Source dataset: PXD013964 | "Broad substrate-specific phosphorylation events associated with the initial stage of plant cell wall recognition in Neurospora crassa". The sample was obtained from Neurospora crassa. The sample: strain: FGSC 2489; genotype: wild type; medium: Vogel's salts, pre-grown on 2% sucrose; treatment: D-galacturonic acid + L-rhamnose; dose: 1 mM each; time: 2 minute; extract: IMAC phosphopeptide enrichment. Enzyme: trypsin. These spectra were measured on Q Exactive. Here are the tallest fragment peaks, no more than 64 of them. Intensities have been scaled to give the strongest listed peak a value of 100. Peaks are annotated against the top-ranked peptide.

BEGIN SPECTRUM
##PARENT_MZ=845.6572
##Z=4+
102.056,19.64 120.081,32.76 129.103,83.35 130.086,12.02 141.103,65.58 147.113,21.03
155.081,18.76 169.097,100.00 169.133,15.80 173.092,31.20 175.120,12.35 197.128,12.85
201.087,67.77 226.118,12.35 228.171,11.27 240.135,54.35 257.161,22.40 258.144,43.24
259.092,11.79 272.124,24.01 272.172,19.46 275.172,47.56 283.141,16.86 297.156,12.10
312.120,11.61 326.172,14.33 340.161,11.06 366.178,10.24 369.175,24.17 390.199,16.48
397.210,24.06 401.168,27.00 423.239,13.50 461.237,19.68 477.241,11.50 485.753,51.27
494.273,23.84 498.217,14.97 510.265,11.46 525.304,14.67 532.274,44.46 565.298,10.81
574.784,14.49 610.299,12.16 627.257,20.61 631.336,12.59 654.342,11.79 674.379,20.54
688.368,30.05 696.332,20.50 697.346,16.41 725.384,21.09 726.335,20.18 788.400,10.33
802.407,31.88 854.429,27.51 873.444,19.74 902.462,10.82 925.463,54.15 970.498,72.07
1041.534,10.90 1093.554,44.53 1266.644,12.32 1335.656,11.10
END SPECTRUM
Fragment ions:
y1 147.113
y2 275.172
y3 390.199
y4 461.237
y5 532.274
y6 631.336
y7 688.368
y8 802.407
y9 873.444
y10 970.498
y10++ 485.753
y11 1041.534
y14 1266.644
b2 201.087
b3 272.124
b4 401.168
b7 725.384
b8 854.429
b9 925.463
b11 1093.554
y1-H2O 129.103
y1-NH3 130.086
y2-H2O 257.161
y2-NH3 258.144
y10-NH3++ 477.241
y15-H3PO4 1335.656
a2 173.092
int. AP-CO 141.103
int. PG 155.081
int. AP 169.097
int. PV-CO 169.133
int. PV 197.128
int. PGA 226.118
int. VK 228.171
int. APA 240.135
int. EE 259.092
int. PAN 283.141
int. PGAA 297.156
int. PVE 326.172
int. PANG 340.161
int. EAPA 369.175
int. PVEA 397.210
int. PAAEE 498.217
int. PANGVA 510.265
int. PVEAPA 565.298
Imm-E 102.056
Leading candidate: AEAEKPVEAPAPAAEEEVKS(ph)PGAAPANGVAADQK
Est. probability: 0.99
Calculated monoisotopic mass: 3378.5981 Da; Share of listed intensity explained: 82%; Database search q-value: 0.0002; Organism: Neurospora crassa; Measured neutral mass: 3378.600 Da; Residues whose order the peaks leave open: A1-E2, K5-V7, P10-A11, P12-S20, P21-A23